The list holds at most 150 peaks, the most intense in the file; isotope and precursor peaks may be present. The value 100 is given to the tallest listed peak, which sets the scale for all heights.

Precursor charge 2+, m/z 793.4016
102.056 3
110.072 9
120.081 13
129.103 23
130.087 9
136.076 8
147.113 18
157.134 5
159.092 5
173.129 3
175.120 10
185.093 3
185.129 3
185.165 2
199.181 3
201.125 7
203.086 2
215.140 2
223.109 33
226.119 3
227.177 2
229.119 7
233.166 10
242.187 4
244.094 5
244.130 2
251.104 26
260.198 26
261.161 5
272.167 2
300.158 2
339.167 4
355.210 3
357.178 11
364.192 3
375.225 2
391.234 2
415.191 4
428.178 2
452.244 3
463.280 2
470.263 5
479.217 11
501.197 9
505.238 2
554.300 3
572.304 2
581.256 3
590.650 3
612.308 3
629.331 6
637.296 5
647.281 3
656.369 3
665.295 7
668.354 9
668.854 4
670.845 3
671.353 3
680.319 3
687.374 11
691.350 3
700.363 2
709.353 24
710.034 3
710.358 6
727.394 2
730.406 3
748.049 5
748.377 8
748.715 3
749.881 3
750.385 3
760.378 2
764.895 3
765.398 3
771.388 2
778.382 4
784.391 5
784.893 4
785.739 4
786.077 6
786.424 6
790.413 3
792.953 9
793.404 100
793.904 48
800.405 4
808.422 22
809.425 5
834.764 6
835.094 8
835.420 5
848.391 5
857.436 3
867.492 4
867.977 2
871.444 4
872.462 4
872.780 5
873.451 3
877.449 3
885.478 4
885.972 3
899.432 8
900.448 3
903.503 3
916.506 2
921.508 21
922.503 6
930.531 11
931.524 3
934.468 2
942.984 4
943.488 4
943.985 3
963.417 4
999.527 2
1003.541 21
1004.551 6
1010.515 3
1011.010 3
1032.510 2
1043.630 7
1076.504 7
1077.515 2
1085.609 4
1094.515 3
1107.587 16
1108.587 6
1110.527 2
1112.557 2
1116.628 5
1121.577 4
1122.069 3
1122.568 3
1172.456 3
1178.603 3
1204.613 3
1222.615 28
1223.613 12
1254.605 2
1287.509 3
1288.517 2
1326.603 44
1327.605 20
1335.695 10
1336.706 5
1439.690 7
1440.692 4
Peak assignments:
* 129.103 = y1-H2O
* 130.087 = y1-NH3
* 136.076 = imm. Y
* 147.113 = y1
* 159.092 = imm. W
* 201.125 = int(ID-CO)
* 223.109 = a2
* 229.119 = int(ID)
* 242.187 = y2-H2O
* 251.104 = b2
* 260.198 = y2
* 364.192 = b3
* 479.217 = b4
* 554.300 = y9++
* 647.281 = b5-H2O
* 665.295 = b5
* 668.354 = y11++
* 668.854 = y11++ 13C
* 691.350 = y6-H2O
* 709.353 = y6
* 710.358 = y6 13C
* 749.881 = y12++
* 750.385 = a6
* 760.378 = b6-H2O
* 778.382 = b6
* 784.391 = precursor-H2O++
* 784.893 = precursor-H2O++ 13C
* 790.413 = y7-H2O
* 793.404 = precursor++
* 793.904 = precursor++ 13C
* 808.422 = y7
* 809.425 = y7 13C
* 877.449 = b7
* 903.503 = y8-H2O
* 921.508 = y8
* 922.503 = y8 13C
* 1107.587 = y9
* 1108.587 = y9 13C
* 1204.613 = y10-H2O
* 1222.615 = y10
* 1223.613 = y10 13C
* 1326.603 = b11
* 1327.605 = b11 13C
* 1335.695 = y11
* 1336.706 = y11 13C
* 1439.690 = b12
* 1440.692 = b12 13C
Call: SYIDWIVPNTDLK plus a sodium ion in place of a proton (+21.982 Da), site not determined
Confidence in the match: probable, 90%

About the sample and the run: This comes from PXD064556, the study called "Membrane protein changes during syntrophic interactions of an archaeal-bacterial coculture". Species in the dataset: Nitratidesulfovibrio vulgaris str. Hildenborough and Methanococcus maripaludis S2. Conditions of this sample: material: whole cells; medium: CCMA medium, anaerobic, 37 °C; time: stationary phase. Protein digestion was performed with trypsin. Acquisition: HCD on Orbitrap Exploris 480.